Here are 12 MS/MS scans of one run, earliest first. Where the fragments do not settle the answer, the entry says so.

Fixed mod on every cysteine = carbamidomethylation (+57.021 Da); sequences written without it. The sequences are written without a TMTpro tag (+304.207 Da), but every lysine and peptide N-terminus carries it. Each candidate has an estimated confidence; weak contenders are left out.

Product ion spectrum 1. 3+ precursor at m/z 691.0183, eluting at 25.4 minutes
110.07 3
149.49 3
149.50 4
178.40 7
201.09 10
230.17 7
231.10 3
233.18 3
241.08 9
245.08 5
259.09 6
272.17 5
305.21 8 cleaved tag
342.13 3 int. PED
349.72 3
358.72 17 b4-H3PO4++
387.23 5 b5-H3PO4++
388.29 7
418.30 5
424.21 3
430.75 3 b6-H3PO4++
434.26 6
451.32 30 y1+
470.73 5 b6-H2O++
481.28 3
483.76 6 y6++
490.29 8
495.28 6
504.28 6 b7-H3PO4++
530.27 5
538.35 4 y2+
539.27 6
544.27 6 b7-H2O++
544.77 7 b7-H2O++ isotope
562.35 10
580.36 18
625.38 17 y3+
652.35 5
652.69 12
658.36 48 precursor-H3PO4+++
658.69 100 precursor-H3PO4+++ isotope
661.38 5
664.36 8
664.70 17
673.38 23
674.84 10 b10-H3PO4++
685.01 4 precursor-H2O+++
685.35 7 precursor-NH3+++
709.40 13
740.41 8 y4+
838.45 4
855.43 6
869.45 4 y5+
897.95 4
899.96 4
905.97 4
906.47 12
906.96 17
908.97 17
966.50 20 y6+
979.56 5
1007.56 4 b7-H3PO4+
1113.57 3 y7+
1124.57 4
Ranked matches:
* SRVS[Phospho]GSFPEDSSK | 75%
* S[Phospho]RVSGSFPEDSSK | 20%
The fragments leave the site open.

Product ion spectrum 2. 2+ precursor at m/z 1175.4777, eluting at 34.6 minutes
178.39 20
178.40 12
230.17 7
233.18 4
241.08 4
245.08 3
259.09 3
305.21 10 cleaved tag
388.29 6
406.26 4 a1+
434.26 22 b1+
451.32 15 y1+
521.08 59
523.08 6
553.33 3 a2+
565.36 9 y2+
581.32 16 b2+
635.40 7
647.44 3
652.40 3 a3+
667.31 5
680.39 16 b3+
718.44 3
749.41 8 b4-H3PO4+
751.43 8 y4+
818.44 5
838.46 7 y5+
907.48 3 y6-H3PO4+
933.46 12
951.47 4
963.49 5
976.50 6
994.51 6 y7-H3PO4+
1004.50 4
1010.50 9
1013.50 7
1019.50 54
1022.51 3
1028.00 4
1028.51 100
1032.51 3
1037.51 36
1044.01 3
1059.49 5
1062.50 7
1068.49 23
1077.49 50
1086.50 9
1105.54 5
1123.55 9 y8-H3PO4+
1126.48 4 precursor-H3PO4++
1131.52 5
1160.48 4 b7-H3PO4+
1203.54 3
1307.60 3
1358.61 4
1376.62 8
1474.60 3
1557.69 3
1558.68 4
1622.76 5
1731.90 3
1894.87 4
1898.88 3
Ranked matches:
* EFVS[Phospho]S[Phospho]DESS[Phospho]SGENK | 75%
* EFVS[Phospho]S[Phospho]DES[Phospho]SSGENK | 20%
The fragments leave the site open.

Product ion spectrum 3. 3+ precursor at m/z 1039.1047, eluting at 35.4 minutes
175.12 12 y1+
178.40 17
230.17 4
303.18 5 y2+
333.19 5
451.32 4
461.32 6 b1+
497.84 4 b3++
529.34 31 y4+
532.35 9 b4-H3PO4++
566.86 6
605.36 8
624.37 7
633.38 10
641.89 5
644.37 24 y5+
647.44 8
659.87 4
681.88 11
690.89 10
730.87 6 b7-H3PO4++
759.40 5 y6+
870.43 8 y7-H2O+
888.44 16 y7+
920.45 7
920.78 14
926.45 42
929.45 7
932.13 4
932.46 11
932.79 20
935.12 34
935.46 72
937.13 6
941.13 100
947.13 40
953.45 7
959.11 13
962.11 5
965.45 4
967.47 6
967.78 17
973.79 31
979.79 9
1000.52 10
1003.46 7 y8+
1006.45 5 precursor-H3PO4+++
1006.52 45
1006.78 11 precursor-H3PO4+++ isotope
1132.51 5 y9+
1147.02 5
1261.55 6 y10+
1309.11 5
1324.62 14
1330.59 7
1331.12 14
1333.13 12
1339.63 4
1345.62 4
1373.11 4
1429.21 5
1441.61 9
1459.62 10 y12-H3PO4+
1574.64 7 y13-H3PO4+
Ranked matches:
* RKTS[Phospho]S[Phospho]DDES[Phospho]EEDEDDLLQR | 95%
Modifications: phosphorylation on S4, phosphorylation on S5 and phosphorylation on S9
Calculated monoisotopic mass: 3114.2966 Da

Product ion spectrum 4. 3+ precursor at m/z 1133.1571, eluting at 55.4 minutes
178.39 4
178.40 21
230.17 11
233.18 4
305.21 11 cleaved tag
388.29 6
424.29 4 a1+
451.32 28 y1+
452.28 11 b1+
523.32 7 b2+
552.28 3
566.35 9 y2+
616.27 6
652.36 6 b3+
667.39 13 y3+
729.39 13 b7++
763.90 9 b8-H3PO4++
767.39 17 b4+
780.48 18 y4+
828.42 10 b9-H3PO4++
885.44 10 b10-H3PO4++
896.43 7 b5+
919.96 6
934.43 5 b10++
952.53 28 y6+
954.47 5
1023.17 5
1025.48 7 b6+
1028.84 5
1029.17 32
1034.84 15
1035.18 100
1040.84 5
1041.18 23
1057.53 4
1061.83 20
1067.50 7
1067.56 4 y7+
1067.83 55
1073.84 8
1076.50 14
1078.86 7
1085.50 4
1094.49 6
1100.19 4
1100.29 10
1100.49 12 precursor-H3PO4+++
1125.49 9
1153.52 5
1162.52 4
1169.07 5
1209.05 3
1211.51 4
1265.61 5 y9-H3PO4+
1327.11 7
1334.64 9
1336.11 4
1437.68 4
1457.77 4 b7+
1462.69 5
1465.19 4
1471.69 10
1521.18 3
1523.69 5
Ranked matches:
* FAEDEEKS[Phospho]ENS[Phospho]S[Phospho]EDGDITDK | 99%
Modifications: phosphorylation on S8, phosphorylation on S11 and phosphorylation on S12
Calculated monoisotopic mass: 3396.4394 Da

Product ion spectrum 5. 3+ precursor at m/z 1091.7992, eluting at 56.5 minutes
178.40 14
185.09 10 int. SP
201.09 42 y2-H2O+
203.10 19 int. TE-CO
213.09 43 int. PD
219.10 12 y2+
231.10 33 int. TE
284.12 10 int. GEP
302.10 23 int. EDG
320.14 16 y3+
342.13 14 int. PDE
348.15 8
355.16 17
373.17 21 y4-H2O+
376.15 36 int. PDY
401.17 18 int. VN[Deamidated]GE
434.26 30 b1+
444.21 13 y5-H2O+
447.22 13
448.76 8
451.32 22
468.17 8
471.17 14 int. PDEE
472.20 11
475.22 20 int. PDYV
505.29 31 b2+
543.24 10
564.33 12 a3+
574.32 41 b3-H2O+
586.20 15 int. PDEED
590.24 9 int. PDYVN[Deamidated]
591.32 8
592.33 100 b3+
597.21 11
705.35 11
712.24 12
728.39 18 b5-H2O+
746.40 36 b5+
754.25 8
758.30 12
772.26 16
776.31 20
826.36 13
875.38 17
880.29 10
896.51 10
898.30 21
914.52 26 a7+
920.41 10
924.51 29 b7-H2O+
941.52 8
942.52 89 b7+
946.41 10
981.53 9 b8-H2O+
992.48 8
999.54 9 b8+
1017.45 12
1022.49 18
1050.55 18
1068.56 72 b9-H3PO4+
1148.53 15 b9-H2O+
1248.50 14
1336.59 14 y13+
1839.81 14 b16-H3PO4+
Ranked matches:
* EASPGPVGS[Phospho]PDEEDGEPDYVN[Deamidated]GEVAATEA | 90%
Modifications: phosphorylation on S9 and deamidation on N21
Calculated monoisotopic mass: 3272.3730 Da

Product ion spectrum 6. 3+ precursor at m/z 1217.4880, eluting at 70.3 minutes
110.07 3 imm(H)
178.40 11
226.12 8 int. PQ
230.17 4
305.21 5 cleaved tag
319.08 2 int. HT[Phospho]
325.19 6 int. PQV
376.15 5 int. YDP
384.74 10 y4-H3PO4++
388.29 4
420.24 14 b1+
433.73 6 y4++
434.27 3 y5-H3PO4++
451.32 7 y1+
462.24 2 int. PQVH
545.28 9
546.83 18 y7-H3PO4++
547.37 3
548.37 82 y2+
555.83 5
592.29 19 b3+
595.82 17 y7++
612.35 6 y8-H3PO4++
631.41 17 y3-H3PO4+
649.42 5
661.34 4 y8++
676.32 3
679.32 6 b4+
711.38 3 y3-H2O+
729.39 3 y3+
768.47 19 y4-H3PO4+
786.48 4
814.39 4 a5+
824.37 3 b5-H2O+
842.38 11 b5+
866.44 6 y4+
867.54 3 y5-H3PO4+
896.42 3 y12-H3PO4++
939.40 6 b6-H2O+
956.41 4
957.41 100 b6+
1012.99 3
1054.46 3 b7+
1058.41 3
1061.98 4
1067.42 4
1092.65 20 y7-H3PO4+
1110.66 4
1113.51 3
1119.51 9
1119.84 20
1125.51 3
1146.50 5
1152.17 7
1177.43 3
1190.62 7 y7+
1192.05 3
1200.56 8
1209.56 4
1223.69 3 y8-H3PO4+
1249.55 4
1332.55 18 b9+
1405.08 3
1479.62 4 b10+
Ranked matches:
* DGDSYDPYDFS[Phospho]DT[Phospho]EEEMPQVHT[Phospho]PK | 95%
Modifications: phosphorylation on S11, phosphorylation on T13 and phosphorylation on T22
Calculated monoisotopic mass: 3649.4419 Da

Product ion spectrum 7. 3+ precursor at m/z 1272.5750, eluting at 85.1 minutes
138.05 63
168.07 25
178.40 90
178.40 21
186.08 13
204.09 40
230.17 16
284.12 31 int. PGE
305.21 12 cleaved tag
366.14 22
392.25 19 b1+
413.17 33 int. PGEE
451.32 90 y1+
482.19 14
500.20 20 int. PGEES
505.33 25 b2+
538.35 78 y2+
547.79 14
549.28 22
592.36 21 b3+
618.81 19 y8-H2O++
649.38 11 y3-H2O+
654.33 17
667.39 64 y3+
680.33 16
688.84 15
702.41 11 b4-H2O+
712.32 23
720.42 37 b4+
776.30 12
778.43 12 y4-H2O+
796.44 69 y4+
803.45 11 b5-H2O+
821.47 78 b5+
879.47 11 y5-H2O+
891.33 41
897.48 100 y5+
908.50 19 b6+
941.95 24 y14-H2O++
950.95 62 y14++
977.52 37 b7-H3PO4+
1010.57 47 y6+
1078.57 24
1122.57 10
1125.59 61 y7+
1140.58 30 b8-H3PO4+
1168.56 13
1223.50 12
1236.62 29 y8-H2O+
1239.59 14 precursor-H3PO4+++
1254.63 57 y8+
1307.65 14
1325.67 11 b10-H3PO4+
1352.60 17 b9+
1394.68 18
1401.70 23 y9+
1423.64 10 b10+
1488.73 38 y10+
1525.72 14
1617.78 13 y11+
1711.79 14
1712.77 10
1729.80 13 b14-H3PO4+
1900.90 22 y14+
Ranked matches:
* SLSQTSS[Phospho]YNASMADSPGEESFEDLTEESK isolated at M+1 | 95%
* SLSQTS[Phospho]SYNASMADSPGEESFEDLTEESK isolated at M+1 | 5%
The fragments leave the site open.
Modifications: phosphorylation on S7
Calculated monoisotopic mass: 3813.6949 Da

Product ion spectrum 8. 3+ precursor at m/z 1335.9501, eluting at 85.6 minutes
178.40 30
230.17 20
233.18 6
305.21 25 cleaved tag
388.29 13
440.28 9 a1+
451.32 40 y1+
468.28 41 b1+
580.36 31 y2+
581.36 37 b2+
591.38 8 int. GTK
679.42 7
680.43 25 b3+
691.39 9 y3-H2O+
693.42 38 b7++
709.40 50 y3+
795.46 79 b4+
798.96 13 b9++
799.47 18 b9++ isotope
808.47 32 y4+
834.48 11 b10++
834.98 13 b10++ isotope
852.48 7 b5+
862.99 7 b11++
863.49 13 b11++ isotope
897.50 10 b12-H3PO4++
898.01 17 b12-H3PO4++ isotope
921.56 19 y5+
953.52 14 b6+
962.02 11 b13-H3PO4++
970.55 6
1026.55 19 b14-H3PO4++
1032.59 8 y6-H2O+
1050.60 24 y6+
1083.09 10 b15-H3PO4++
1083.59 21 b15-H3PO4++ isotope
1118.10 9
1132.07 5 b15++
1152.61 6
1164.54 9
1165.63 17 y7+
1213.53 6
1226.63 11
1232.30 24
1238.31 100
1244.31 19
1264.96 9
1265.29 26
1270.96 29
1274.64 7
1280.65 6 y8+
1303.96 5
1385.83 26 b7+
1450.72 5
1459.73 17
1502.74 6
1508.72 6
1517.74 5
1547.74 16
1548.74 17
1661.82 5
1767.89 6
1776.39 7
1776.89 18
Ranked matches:
* YLVDGTKPNAGS[Phospho]EEIS[Phospho]S[Phospho]EDDELVEEK | 99%
Modifications: phosphorylation on S12, phosphorylation on S16 and phosphorylation on S17
Calculated monoisotopic mass: 4004.8292 Da

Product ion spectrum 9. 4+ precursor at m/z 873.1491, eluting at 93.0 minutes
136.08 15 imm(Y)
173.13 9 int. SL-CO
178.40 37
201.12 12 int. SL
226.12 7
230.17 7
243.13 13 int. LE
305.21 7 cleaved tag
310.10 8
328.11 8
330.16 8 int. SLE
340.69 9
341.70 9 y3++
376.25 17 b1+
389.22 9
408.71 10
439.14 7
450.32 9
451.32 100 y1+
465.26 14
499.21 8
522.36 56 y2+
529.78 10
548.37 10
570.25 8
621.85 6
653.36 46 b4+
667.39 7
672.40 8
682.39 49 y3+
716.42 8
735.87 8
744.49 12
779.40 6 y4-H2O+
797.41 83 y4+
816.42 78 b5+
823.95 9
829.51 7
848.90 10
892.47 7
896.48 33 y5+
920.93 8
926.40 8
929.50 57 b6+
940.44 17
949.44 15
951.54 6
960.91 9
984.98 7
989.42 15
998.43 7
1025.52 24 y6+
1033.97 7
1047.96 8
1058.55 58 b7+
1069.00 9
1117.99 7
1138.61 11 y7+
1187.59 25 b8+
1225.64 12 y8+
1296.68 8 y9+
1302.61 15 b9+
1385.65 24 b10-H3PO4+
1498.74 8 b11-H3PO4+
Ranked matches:
* AGGYYLEEDT[Phospho]LS[Phospho]EGSGVASLEVDCAK isolated at M+1 | 55%
* AGGYYLEEDTLS[Phospho]EGS[Phospho]GVASLEVDCAK isolated at M+1 | 20%
* AGGYYLEEDT[Phospho]LSEGS[Phospho]GVASLEVDCAK isolated at M+1 | 20%
The fragments leave the site open.

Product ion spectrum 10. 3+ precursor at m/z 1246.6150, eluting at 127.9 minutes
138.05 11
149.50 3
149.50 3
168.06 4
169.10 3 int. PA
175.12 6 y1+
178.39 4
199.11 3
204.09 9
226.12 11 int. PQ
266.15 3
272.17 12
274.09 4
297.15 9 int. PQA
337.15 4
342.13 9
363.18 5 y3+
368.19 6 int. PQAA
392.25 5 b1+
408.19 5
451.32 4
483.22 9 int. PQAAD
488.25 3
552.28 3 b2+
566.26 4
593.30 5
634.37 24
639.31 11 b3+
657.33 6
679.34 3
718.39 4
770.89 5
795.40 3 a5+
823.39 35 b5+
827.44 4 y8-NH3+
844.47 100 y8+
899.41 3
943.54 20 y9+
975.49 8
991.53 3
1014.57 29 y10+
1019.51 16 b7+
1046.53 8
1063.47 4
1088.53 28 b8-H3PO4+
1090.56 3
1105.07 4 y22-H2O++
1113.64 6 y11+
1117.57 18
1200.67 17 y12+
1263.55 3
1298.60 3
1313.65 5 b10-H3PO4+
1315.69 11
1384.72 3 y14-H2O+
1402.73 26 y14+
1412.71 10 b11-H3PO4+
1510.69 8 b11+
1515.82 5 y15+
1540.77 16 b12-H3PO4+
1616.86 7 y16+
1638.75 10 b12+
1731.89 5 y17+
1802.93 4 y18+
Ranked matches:
* SCSPSPVS[Phospho]PQVQPQAADTISDSVAVPASLLGMR isolated at M+1 | 99%
Modifications: phosphorylation on S8
Calculated monoisotopic mass: 3735.8174 Da

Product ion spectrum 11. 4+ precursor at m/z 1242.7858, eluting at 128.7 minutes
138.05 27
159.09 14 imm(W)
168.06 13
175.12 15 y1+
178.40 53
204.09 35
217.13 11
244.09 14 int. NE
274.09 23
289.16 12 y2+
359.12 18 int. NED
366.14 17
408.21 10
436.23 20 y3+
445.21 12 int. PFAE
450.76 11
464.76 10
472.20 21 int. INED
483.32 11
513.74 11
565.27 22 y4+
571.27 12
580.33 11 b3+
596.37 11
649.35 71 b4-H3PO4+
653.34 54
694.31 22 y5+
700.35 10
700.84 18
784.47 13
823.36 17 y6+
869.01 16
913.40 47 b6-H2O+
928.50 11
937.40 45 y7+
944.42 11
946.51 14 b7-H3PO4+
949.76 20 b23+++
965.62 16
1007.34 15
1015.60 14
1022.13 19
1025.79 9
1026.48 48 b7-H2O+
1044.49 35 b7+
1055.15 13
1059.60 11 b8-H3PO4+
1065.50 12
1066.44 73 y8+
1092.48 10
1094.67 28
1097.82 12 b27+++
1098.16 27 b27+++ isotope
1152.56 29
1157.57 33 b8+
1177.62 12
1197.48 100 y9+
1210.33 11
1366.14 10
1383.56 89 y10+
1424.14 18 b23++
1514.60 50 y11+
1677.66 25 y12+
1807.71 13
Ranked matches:
* SSTS[Phospho]PSIINEDVIIN[Deamidated]GHSHEDDNPFAEYMWMENEEEFNR | 75%
* SSTS[Phospho]PSIINEDVIINGHSHEDDN[Deamidated]PFAEYMWMENEEEFNR | 10%

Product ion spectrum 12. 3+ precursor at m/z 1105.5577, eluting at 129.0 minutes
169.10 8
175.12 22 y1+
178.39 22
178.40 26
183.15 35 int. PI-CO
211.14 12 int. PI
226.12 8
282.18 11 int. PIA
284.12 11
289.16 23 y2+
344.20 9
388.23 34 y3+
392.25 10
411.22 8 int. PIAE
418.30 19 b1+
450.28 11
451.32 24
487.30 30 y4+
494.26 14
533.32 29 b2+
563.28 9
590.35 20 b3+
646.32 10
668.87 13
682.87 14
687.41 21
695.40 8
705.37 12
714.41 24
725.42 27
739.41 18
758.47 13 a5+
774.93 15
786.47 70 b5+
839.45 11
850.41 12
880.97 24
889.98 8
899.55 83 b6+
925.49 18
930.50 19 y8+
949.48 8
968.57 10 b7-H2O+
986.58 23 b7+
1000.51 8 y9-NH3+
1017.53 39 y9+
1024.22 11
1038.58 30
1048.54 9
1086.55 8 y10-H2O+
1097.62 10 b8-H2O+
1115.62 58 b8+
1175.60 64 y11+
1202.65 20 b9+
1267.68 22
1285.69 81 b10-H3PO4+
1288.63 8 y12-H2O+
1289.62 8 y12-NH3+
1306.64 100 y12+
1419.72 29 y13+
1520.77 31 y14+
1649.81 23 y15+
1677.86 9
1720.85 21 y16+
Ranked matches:
* IDGPVISEST[Phospho]PIAETIMASSNESLVVNR isolated at M+1 | 95%
Modifications: phosphorylation on T10
Calculated monoisotopic mass: 3312.6485 Da

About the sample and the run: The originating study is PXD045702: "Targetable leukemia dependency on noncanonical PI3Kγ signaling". Species: Homo sapiens. Sample conditions: extract: phosphopeptide enrichment (Fe-NTA). Enzyme used for proteolysis: trypsin. Instrument = Orbitrap Fusion Lumos; fragmentation = HCD.